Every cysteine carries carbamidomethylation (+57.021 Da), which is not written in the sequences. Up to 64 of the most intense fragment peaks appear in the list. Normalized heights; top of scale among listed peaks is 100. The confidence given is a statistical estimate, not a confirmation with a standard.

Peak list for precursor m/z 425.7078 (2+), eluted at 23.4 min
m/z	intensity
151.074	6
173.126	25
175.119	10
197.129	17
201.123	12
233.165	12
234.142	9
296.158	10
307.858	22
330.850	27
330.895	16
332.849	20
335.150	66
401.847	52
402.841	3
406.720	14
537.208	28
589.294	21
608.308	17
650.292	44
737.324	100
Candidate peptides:
1. ISLSDCR - firm, 99%
Formula: C33H59N11O13S | Theoretical neutral mass: 849.4015 Da | Mass error: -0.5 ppm | Bond coverage: 5 of 6 | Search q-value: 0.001
Labelled peaks:
737.324  y6
335.150  y2
650.292  y5
537.208  y4
173.126  a2
201.123  b2
175.119  y1

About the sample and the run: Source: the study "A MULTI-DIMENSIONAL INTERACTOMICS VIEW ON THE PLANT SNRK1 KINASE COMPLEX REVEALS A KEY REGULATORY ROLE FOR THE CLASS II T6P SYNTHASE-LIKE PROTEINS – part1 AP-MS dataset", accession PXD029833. Organism(s): Arabidopsis thaliana. Protease: trypsin.